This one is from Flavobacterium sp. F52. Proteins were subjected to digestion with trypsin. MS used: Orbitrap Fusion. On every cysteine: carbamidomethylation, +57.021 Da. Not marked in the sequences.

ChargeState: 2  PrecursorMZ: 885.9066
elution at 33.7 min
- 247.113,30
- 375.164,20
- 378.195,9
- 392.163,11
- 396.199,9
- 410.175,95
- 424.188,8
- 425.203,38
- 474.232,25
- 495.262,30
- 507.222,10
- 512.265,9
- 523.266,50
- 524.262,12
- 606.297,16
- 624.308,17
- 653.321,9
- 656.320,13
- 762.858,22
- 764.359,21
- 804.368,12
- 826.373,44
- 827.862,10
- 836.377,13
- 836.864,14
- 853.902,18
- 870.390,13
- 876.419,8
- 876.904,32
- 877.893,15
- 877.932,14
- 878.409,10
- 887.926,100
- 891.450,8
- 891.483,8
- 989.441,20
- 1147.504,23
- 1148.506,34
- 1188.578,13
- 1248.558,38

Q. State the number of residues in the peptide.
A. Peptide length = 15 residues.

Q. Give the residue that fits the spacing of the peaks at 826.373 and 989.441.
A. Observed 163.068, residue mass 163.063, matched to tyrosine (Y).

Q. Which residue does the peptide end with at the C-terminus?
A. K, lysine.

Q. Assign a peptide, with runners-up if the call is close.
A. VM(+15.99)YLTGTYGNMVDYK (confidence 0.99)

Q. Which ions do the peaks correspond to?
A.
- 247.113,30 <b2+>
- 375.164,20 <unknown>
- 378.195,9 <unknown>
- 392.163,11 <b3-H2O+>
- 396.199,9 <unknown>
- 410.175,95 <b3+>
- 424.188,8 <int(M(+15.99)YL)>
- 425.203,38 <y3+>
- 474.232,25 <unknown>
- 495.262,30 <a4+>
- 507.222,10 <unknown>
- 512.265,9 <unknown>
- 523.266,50 <b4+>
- 524.262,12 <unknown>
- 606.297,16 <b5-H2O+>
- 624.308,17 <b5+>
- 653.321,9 <unknown>
- 656.320,13 <unknown>
- 762.858,22 <y13++>
- 764.359,21 <b7-H2O+>
- 804.368,12 <unknown>
- 826.373,44 <y7+>
- 827.862,10 <y14-NH3++>
- 836.377,13 <y14++>
- 836.864,14 <unknown>
- 853.902,18 <unknown>
- 870.390,13 <unknown>
- 876.419,8 <unknown>
- 876.904,32 <prec-H2O++>
- 877.893,15 <unknown>
- 877.932,14 <unknown>
- 878.409,10 <unknown>
- 887.926,100 <unknown>
- 891.450,8 <unknown>
- 891.483,8 <unknown>
- 989.441,20 <y8+>
- 1147.504,23 <y10+>
- 1148.506,34 <unknown>
- 1188.578,13 <unknown>
- 1248.558,38 <y11+>

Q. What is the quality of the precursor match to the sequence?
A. Referenced to the computed m/z of 885.9075, the error is -1.0 ppm.

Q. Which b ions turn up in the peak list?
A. b2, b3, b4 and b5.

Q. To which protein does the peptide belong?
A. Outer membrane protein assembly factor BamB (bamB_2, A0AAC9CZW7, Flavobacterium anhuiense), residues 368 to 382.